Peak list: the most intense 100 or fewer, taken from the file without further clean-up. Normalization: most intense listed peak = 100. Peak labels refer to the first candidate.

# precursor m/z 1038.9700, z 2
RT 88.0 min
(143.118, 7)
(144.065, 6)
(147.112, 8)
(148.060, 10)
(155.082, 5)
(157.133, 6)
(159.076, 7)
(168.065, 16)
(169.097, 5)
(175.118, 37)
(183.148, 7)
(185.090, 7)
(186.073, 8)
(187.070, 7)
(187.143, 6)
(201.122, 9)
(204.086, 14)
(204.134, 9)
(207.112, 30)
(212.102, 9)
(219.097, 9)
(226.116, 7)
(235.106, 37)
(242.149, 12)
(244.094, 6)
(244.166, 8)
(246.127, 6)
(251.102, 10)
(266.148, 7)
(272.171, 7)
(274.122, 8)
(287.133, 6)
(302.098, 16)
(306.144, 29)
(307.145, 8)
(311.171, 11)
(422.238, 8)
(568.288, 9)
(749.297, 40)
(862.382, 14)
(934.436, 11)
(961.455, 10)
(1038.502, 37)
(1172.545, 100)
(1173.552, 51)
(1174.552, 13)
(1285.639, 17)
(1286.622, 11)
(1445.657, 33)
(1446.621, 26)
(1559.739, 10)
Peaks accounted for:
m/z 175.118: y1
m/z 749.297: y6
m/z 862.382: y7
m/z 961.455: y8
m/z 1172.545: y10
m/z 1285.639: y11
m/z 1445.657: y12
m/z 155.082: b2-H2O
m/z 212.102: b3-H2O
m/z 311.171: int PNV
m/z 1173.552: y10 iso1
m/z 1174.552: y10 iso2
Best hit: ATGQ[+0.9840]C[+57.0215]LC[+57.0215]LPNVIGQNC[+57.0215]DR
Conf.: 0.50
Runners-up: ATGQC[+57.0215]LC[+57.0215]LPNVIGQNC[+57.0215]DR isolated at M+1, 0.40
A deamidated peptide is hard to tell from a heavier isotope of the unmodified one.
Protein match: Laminin subunit beta-1 (LAMB1, P07942)
Location: 1050-1067
Species: Homo sapiens

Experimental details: Sampled organism(s): Homo sapiens. Recorded for this sample: material: lymph node metastasis tissue; clinical group: metastatic melanoma; extract: tryptic peptides, SCX fractionated; method: nano-LC C18, Q Exactive top10 DDA; fraction: SCX fraction 40 mM KCl. Proteolytic enzyme: trypsin. The fragments were produced by HCD.